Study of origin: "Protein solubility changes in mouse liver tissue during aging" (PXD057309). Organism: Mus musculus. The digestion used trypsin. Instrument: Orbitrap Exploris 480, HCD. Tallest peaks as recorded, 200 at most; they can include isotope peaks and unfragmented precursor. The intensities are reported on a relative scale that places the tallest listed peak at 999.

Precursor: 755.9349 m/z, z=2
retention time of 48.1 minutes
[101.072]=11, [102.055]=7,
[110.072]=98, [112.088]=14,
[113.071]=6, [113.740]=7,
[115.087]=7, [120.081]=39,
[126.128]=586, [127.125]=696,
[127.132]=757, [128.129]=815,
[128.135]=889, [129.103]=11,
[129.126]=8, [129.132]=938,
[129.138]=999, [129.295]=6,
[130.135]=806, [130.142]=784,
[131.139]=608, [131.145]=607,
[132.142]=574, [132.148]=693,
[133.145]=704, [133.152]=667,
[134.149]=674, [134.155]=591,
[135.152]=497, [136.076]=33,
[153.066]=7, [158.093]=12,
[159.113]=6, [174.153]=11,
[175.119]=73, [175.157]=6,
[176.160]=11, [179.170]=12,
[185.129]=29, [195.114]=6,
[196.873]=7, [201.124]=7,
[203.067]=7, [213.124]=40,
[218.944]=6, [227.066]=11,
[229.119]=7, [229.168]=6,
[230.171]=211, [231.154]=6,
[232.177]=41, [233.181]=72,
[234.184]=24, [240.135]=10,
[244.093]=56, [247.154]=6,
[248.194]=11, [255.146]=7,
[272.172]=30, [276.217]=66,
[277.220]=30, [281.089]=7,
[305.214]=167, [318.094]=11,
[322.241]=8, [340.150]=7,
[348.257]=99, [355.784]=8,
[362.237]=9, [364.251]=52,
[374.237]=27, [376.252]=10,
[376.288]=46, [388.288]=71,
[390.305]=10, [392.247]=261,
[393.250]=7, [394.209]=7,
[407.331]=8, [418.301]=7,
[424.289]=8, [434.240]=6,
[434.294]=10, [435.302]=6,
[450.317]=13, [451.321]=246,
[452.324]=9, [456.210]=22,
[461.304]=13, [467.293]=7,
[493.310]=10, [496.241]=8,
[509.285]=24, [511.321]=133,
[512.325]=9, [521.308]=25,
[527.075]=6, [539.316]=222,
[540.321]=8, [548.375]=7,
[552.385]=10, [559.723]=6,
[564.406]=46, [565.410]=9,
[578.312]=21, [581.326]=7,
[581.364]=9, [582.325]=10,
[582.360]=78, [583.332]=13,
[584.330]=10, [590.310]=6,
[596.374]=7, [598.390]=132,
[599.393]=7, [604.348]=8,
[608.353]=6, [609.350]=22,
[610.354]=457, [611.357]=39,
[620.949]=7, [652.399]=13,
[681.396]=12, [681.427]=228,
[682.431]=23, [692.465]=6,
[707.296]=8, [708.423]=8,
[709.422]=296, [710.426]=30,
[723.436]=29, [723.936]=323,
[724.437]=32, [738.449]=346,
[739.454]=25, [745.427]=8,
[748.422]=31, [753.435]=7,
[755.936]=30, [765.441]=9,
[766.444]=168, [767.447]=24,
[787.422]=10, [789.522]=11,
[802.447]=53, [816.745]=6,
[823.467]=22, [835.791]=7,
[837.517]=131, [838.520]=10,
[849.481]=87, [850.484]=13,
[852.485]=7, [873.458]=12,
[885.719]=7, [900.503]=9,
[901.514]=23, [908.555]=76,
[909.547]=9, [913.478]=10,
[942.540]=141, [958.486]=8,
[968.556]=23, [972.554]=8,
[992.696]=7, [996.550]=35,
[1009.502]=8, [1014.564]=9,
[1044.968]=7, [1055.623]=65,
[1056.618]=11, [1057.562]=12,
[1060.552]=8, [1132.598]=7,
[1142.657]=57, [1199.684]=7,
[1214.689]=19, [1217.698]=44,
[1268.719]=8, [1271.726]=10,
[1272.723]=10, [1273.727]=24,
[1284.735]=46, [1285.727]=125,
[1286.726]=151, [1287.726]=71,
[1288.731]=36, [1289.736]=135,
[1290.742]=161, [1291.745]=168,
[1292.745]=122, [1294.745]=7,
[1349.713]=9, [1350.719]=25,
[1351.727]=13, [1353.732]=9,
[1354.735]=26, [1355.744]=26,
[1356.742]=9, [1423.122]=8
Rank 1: (+304.21)-SFAVGM(+15.99)FK(+304.21), near certain
Formula: C58[13C]14H113N11[15N]4O17S
Theoretical neutral mass: 1509.8511 Da
Error: +2.8 ppm
Explained intensity: 83%
Protein: Very long-chain specific acyl-CoA dehydrogenase, mitochondrial (Acadvl, P50544)
Residues: 73-80
Taxon: Mus musculus
Precursor neutral mass: 1509.855 Da
Residues whose order the peaks leave open: none
Identified fragments:
- 451.321: y1
- 598.390: y2
- 745.427: y3
- 802.447: y4
- 901.514: y5
- 972.554: y6
- 392.247: b1
- 539.316: b2
- 610.354: b3
- 709.422: b4
- 766.444: b5
- 913.478: b6
- 1060.552: b7
- 434.294: y1-NH3
- 581.364: y2-NH3
- 837.517: y5-CH4SO
- 908.555: y6-CH4SO
- 1055.623: y7-CH4SO
- 521.308: b2-H2O
- 849.481: b6-CH4SO
- 996.550: b7-CH4SO
- 364.251: a1
- 511.321: a2
- 582.360: a3
- 681.427: a4
- 738.449: a5
- 723.936: parent-CH4SO++
- 755.936: parent++
- 120.081: Imm-F
- 305.214: tag ion
- 126.128: tag reporter
- 127.125: tag reporter
- 127.132: tag reporter
- 128.129: tag reporter
- 128.135: tag reporter
- 129.126: tag reporter
- 129.132: tag reporter
- 129.138: tag reporter
- 130.135: tag reporter
- 130.142: tag reporter
- 131.139: tag reporter
- 131.145: tag reporter
- 132.142: tag reporter
- 132.148: tag reporter
- 133.145: tag reporter
- 133.152: tag reporter
- 134.149: tag reporter
- 134.155: tag reporter
- 135.152: tag reporter
- 393.250: b1 13C
- 452.324: y1 13C
- 512.325: a2 13C
- 540.321: b2 13C
- 599.393: y2 13C
- 611.357: b3 13C
- 682.431: a4 13C
- 710.426: b4 13C
- 724.437: parent-CH4SO++ 13C
- 739.454: a5 13C
- 767.447: b5 13C
- 838.520: y5-CH4SO 13C
- 850.484: b6-CH4SO 13C
- 1056.618: y7-CH4SO 13C